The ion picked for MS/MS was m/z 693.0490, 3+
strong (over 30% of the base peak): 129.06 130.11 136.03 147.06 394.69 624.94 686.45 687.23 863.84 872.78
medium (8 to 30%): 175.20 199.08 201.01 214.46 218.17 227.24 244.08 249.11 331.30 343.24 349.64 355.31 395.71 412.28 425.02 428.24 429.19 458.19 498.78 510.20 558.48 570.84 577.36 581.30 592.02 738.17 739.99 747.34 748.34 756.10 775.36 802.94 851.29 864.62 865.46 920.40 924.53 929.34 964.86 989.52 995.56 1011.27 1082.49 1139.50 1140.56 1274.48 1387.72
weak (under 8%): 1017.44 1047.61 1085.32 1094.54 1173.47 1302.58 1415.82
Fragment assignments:
  129.06 y(1)-H2O+
  136.03 imm. Y
  147.06 y(1)+
  199.08 b(2)+
  218.17 y(2)+
  349.64 b(6)++
  355.31 y(3)+
  412.28 y(4)+
  428.24 y(12)+++
  577.36 y(11)++
  775.36 y(7)+
  920.40 y(8)-H2O+
  924.53 b(8)+
  989.52 y(18)++
  995.56 y(9)+ or b(9)+
  1082.49 y(10)+ or b(10)+
  1139.50 b(11)+
  1302.58 b(12)+
  1415.82 b(13)+
Proposed peptide: VVVRFPPEASGYLHIGHAK
ID confidence: almost certain, 99%
Monoisotopic mass: 2076.1269 Da; Share of listed intensity explained: 31%; Bond coverage: 12 of 18; Neutral mass: 2076.125 Da

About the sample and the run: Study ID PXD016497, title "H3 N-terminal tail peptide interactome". Organism of origin: Xenopus laevis. Conditions of this sample: material: egg extract; extract: biotinylated H3.3 N-terminal tail peptide pull-down, streptavidin beads. Enzyme used for proteolysis: trypsin. Fragment spectra were generated by HCD and measured on Orbitrap Fusion. MS2 resolution: low (0.5 m/z tolerance).